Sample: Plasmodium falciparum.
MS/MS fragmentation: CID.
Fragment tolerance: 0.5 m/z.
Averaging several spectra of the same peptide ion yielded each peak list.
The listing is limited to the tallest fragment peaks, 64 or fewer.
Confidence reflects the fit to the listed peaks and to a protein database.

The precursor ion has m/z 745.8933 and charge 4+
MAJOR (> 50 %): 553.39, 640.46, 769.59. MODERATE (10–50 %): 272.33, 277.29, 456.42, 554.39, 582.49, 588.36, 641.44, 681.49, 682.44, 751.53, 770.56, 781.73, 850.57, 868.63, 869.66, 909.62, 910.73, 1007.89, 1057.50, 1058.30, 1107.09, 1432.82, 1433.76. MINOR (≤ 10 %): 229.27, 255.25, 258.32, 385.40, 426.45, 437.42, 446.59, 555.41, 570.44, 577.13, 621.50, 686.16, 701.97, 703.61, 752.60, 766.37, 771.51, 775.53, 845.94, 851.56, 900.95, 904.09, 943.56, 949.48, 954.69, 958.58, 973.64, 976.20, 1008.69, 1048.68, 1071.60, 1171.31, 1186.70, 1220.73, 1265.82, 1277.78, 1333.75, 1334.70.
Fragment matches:
m/z 272.33: y2 +PR
m/z 385.40: y3 +I
m/z 456.42: y4 +A
m/z 553.39: y5 +P
m/z 277.29: y5++
m/z 640.46: y6 +S
m/z 769.59: y7 +E
m/z 868.63: y8 +V
m/z 1433.76: y25++
m/z 588.36: b5
m/z 958.58: b8 +KEL
m/z 1071.60: b9 +L
m/z 1186.70: b10 +D
m/z 1333.75: b11 +F
m/z 1432.82: b12 +V
m/z 943.56: b16++
m/z 1007.89: b17++ +Q
m/z 1057.50: b18++ +V
m/z 1171.31: b20++ +VE
m/z 904.09: b24+++
m/z 255.25: y2-NH3
m/z 751.53: y7-H2O
m/z 850.57: y8-H2O
m/z 554.39: y5 isotope
m/z 641.44: y6 isotope
m/z 770.56: y7 isotope
m/z 1334.70: b11 isotope
Candidate peptides:
1. DVDEEKELLDFVPKLDQVVESPAIPR	99%
Mods: none | Bonds covered: 16 of 25